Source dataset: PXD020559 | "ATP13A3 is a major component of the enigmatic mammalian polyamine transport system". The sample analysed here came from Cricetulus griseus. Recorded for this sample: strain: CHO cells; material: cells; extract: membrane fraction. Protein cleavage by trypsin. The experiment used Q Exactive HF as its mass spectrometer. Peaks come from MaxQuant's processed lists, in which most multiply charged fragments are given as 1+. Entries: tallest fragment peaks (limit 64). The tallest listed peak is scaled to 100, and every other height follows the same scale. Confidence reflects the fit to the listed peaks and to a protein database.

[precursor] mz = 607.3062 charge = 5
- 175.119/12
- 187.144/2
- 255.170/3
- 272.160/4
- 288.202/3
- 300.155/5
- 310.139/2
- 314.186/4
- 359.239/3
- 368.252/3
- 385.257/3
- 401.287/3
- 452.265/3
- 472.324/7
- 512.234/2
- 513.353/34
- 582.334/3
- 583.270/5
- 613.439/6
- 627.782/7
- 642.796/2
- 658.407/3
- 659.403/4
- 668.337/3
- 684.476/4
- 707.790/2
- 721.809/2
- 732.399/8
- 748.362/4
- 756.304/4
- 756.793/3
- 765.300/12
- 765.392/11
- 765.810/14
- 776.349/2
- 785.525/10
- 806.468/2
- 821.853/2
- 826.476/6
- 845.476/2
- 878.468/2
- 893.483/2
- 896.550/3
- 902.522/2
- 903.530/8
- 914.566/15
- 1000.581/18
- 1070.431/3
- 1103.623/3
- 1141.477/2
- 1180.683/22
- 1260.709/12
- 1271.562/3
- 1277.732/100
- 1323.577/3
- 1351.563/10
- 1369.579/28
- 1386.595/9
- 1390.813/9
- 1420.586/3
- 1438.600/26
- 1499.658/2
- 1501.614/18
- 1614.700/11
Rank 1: DGSASGTTLLEALDC[Carbamidomethyl]ILPPTRPTDKPLR + a calcium ion in place of two protons (+37.947 Da) (site open) [low]
Peak annotations: 175.119 = y1, 288.202 = y2, 385.257 = y3, 513.353 = y4, 826.476 = y7, 1180.683 = y10, 1277.732 = y11, 1390.813 = y12, 1260.709 = y22^2+, 1070.431 = b11, 1141.477 = b12, 1369.579 = b14, 582.334 = y10-NH3^2+, 1351.563 = b14-H2O, 300.155 = internal-ALD, 452.265 = internal-PPTR, 668.337 = internal-PTRPTD